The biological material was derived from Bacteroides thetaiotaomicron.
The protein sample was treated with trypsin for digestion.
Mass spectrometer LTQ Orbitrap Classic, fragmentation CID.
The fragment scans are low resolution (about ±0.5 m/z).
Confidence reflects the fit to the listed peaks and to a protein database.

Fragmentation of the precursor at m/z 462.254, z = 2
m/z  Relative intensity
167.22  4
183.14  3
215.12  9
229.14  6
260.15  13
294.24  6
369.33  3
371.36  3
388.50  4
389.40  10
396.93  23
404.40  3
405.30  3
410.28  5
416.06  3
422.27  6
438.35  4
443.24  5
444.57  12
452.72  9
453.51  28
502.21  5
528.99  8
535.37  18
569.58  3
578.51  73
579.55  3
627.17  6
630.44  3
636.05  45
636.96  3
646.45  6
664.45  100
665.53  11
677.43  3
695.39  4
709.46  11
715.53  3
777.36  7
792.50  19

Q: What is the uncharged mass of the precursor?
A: From (m/z − 1.00728) × 2 we get 922.493 Da.

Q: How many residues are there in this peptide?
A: Length: 7 residues.

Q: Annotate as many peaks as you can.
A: 664.45 y5 | 453.51 p-H2O++ | 396.93 y6++ | 792.50 y6 | 535.37 y4 | 260.15 b2 | 665.53 y5 M+1 | 389.40 b6++ or b3 | 777.36 b6 | 646.45 y5-H2O | 294.24 y2 | 422.27 y3 | 502.21 b4 | 630.44 b5

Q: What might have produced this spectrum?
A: MKEIQFK, 0.99

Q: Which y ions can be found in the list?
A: y2, y3, y4, y5 and y6.

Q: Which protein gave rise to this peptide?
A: Type VI secretion system needle protein Hcp (GAO51_12115, A0A6I0N8T8), residues 81 to 87 (shared; other genes: 1).

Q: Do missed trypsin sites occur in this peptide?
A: Missed after K2; count 1.

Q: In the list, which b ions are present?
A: b2, b4, b5 and b6.